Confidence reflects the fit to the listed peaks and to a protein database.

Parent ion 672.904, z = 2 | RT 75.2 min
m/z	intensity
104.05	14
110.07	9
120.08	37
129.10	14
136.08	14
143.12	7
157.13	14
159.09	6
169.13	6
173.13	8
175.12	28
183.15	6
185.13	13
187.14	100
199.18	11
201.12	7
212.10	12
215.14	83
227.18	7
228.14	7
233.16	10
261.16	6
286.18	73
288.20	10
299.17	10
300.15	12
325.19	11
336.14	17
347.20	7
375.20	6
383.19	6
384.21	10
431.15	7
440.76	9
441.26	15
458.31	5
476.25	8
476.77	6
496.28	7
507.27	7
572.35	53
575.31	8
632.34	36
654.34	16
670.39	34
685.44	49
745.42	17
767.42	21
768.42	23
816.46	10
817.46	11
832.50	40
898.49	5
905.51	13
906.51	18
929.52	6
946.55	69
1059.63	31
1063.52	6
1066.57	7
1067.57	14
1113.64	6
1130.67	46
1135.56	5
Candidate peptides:
1. TLALNFIGNIIR - 0.99
Calculated monoisotopic mass: 1343.7925 Da; Intensity explained: 61%; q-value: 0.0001; Source protein: Proteasome-associated protein ECM29 homolog (PSYICH_LOCUS12830, A0A9P0D5U3); Species: Psylliodes chrysocephalus; Stretches of unproven order: T1-L2, G8-I10
Peak labels: 120.08: imm(F) | 157.13: internal-LA-CO | 175.12: y1 | 185.13: internal-LA | 187.14: a2 | 199.18: internal-II-CO | 215.14: b2 | 227.18: internal-II | 228.14: internal-LN | 233.16: internal-FI-CO | 261.16: internal-FI | 286.18: b3 | 288.20: y2 | 299.17: internal-ALN | 375.20: internal-LNF | 496.28: b5-NH3 | 572.35: y5 | 685.44: y6 | 832.50: y7 | 929.52: y8-NH3 | 946.55: y8 | 1059.63: y9 | 1113.64: y10-NH3 | 1130.67: y10
Probably mixed in: HQAVAFLLADMAIGVETAR, 3+, precursor 671.69. Ions: 347.20: y3 | 507.27: b5 | 575.31: y5 | 632.34: y6 | 654.34: b6 | 745.42: y7 | 767.42: b7 | 816.46: y8 | 1066.57: b10

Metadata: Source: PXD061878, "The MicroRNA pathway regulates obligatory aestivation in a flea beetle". Sample origin: Psylliodes chrysocephalus. Sample details: material: whole body, adult females (pool of 4). Cleaved with trypsin. These are HCD spectra acquired on Q Exactive.